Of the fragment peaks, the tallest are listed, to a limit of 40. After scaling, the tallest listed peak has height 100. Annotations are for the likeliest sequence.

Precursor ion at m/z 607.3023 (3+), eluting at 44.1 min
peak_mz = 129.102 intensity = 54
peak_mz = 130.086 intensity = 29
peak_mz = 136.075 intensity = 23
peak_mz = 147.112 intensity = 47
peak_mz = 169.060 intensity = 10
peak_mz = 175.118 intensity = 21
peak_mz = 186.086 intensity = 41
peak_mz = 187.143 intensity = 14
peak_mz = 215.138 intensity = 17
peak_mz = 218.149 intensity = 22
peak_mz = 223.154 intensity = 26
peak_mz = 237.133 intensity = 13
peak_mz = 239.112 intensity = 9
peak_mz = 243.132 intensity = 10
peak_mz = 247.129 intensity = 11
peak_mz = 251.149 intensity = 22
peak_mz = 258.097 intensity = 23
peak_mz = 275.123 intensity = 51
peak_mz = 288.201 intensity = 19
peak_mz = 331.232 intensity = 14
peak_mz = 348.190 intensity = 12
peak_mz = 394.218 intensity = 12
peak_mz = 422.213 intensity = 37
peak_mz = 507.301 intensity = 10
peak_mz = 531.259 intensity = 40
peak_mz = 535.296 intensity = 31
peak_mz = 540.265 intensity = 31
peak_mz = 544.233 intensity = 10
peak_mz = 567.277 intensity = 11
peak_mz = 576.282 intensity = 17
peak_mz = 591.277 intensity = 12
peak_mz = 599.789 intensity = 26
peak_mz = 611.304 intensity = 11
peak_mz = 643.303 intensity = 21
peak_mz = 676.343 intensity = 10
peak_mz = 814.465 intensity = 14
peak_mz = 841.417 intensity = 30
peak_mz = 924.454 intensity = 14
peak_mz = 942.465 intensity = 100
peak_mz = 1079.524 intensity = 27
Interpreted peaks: 129.102 is y1-H2O+, 147.112 is y1+, 186.086 is b2+, 422.213 is b4+, 535.296 is b5+, 130.086 is y1-NH3+, 218.149 is y2+, 643.303 is y11++, 331.232 is y3+, 394.218 is a4+, 611.304 is y11-CH4SO++, 169.060 is b2-NH3+, 507.301 is a5+
Candidate: ANVHIPNDM[+15.9949]MNHVLAK
Reliability: tentative
Alternatives: ANVHIPNDMM[+15.9949]NHVLAK - tentative
Same sequence; the site is what is uncertain.
Protein: Nebulin (Neb, A0A571BF58); Residues: 5266-5281; Neutral mass: 1818.885 Da

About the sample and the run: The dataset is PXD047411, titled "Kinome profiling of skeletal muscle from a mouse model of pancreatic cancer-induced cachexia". The material is from Mus musculus. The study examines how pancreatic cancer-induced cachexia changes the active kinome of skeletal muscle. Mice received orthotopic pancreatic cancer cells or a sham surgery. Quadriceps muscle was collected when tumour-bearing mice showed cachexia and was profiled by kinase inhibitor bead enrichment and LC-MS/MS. Sample conditions: strain: C57BL/6J; material: quadriceps muscle; extract: multiplexed kinase inhibitor bead enrichment. Digest: trypsin. The fragmentation method was HCD, and the measurements were made on Q Exactive HF.